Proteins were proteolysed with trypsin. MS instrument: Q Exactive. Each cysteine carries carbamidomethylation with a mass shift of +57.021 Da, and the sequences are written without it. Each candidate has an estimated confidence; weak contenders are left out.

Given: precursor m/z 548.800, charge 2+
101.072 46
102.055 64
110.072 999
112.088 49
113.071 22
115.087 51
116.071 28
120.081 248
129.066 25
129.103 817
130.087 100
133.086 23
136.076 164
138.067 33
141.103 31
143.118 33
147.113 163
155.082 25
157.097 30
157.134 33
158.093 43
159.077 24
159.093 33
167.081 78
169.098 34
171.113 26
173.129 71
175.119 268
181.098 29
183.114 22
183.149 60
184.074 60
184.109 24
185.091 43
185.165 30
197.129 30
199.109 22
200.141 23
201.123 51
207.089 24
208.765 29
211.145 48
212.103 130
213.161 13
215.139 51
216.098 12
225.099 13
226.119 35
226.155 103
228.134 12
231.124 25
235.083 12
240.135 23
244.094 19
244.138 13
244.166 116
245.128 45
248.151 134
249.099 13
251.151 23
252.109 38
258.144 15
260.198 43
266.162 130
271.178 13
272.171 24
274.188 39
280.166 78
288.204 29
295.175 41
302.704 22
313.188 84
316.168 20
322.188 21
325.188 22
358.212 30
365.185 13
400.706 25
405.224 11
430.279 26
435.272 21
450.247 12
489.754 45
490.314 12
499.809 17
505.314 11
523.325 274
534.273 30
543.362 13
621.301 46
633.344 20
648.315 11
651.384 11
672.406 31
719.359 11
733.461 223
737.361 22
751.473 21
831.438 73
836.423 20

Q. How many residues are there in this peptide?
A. It contains 9 residues.

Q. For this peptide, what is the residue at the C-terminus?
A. K = lysine.

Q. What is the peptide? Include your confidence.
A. HKPLPLS[+79.9663]PK - 99%

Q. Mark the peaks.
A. 110.072 H immonium, 129.103 y1-H2O, 523.325 y5-H3PO4, 733.461 y7-H3PO4, 147.113 y1, 248.151 b2-H2O, 266.162 b2, 244.166 y2, 226.155 y2-H2O, 130.087 y1-NH3, 313.188 y3-H3PO4, 831.438 y7, 621.301 y5, 499.809 precursor-H3PO4 2+

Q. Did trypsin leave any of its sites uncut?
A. Zero missed sites.

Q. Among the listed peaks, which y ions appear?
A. y1, y2, y5 and y7.